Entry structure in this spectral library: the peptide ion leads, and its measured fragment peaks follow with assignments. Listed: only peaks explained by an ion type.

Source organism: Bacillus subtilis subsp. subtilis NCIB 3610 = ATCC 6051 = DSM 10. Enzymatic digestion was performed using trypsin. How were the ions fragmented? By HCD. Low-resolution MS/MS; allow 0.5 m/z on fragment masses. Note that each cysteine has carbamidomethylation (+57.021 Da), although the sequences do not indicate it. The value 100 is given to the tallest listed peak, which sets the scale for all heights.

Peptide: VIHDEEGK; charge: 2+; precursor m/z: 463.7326
m=204.1 h=18 = y2
m=213.2 h=7 = b2
m=315.1 h=3 = y3-H2O
m=333.1 h=3 = y3
m=350.2 h=10 = b3
m=351.2 h=2 = b3 13C
m=357.8 h=100 = y6²⁺
m=414.3 h=26 = y7²⁺
m=444.2 h=2 = y4-H2O
m=577.1 h=20 = y5
m=578.1 h=5 = y5 13C
m=594.2 h=3 = b5
m=696.2 h=6 = y6-H2O
m=714.3 h=53 = y6
m=715.2 h=17 = y6 13C
m=723.2 h=4 = b6
m=724.3 h=1 = b6 13C
m=780.3 h=2 = b7
m=827.3 h=5 = y7
m=828.4 h=2 = y7 13C
Est. probability: 99%